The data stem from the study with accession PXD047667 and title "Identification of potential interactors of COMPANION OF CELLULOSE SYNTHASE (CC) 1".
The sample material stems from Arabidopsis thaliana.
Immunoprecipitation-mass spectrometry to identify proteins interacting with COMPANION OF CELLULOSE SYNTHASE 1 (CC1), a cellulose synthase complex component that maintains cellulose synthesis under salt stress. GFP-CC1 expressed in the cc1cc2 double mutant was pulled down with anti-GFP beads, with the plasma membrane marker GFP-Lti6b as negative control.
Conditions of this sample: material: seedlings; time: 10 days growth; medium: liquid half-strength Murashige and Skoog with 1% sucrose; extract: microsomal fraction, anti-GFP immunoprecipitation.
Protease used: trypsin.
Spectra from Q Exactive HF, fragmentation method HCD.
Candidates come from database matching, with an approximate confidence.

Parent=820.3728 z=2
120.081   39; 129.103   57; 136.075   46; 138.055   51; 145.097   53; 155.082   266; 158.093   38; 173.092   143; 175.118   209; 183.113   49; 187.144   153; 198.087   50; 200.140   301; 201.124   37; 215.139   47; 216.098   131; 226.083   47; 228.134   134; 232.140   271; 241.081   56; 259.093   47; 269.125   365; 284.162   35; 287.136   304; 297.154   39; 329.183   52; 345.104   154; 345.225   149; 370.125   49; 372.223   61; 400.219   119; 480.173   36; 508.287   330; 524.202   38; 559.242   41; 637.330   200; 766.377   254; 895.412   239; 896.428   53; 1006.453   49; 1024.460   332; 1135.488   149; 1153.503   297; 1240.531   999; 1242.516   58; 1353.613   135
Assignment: ATNLSEEEEEYLGR - 99%
PTMs: none | Elemental formula: C68H106N18O29 | Theoretical neutral mass: 1638.7373 Da | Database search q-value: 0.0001 | Measured neutral mass: 1638.731 Da
Peak annotations: {"1240.531": "y10", "269.125": "b3-H2O", "1024.460": "y8", "508.287": "y4", "287.136": "b3", "200.140": "int. NL-CO", "1153.503": "y9", "232.140": "y2", "155.082": "b2-H2O", "766.377": "y6", "895.412": "y7", "175.118": "y1", "637.330": "y5", "345.225": "y3", "1135.488": "y9-H2O", "173.092": "b2", "1353.613": "y11", "228.134": "int. NL", "216.098": "int. TN", "400.219": "b4", "372.223": "a4", "241.081": "int. EE-H2O", "145.097": "a2", "329.183": "int. TNL", "198.087": "int. TN-H2O", "1006.453": "y8-H2O", "183.113": "int. LS-H2O", "259.093": "int. EE", "136.075": "imm Y", "158.093": "y1-NH3", "201.124": "int. LS"}